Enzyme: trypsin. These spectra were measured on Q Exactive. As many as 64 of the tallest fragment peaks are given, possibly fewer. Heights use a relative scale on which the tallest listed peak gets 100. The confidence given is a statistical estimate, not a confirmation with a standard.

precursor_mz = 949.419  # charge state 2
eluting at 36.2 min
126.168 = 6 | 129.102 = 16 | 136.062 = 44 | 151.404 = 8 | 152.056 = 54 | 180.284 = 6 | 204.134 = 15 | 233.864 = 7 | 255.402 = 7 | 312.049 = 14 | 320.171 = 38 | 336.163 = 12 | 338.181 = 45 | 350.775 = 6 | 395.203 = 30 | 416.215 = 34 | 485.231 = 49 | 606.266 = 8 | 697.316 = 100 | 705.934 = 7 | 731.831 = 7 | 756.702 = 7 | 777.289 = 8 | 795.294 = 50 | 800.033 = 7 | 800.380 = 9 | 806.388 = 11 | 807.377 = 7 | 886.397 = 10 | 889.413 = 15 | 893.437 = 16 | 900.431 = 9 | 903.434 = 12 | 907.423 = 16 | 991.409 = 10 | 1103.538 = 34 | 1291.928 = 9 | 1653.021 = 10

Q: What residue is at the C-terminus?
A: Lysine, K.

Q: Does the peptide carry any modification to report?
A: Yes, the peptide is modified: phosphorylation on S14.

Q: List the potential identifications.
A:
  SLHGPENATPVPDS[Phospho]PDGK (0.99)

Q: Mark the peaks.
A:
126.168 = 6 [?] | 129.102 = 16 [y(1)-H2O] | 136.062 = 44 [?] | 151.404 = 8 [?] | 152.056 = 54 [?] | 180.284 = 6 [?] | 204.134 = 15 [y(2)] | 233.864 = 7 [?] | 255.402 = 7 [?] | 312.049 = 14 [?] | 320.171 = 38 [b(3)-H2O] | 336.163 = 12 [?] | 338.181 = 45 [b(3)] | 350.775 = 6 [?] | 395.203 = 30 [b(4)] | 416.215 = 34 [y(4)] | 485.231 = 49 [y(5)-H3PO4] | 606.266 = 8 [?] | 697.316 = 100 [y(7)-H3PO4] | 705.934 = 7 [?] | 731.831 = 7 [?] | 756.702 = 7 [?] | 777.289 = 8 [?] | 795.294 = 50 [y(7)] | 800.033 = 7 [?] | 800.380 = 9 [y(16)-H3PO4++] | 806.388 = 11 [?] | 807.377 = 7 [?] | 886.397 = 10 [?] | 889.413 = 15 [b(9)-H2O] | 893.437 = 16 [y(9)-H3PO4] | 900.431 = 9 [precursor-H3PO4++] | 903.434 = 12 [?] | 907.423 = 16 [b(9)] | 991.409 = 10 [y(9)] | 1103.538 = 34 [b(11)] | 1291.928 = 9 [?] | 1653.021 = 10 [?]

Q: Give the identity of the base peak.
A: The peak at m/z 697.316 is the ion y(7)-H3PO4, which here means the last 7 residues (PDSPDGK), charge 1+ after loss of phosphoric acid.

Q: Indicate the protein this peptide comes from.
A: Tyrosine-protein phosphatase non-receptor type 12 (Ptpn12, P35831), residues 537 to 554.

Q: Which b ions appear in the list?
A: b3, b4, b9 and b11.

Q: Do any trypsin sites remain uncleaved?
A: Missed cleavages: none.